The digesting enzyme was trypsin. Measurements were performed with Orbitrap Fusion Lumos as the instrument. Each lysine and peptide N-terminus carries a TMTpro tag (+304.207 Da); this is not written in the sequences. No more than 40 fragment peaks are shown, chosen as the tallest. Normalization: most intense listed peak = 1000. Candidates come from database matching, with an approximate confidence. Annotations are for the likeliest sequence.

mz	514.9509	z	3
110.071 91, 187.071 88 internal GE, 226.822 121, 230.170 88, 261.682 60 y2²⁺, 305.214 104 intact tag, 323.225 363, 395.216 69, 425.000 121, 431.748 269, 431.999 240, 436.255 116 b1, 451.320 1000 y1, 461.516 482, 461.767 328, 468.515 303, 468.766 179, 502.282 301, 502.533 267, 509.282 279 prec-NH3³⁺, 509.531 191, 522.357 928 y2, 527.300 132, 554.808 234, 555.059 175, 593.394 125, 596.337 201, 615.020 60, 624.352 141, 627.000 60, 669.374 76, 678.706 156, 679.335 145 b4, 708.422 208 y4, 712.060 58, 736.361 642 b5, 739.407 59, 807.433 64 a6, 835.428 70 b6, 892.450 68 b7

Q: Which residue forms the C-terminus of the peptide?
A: Lysine, i.e. K.

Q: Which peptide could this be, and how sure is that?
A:
1. MAGDGVGEAK	very strong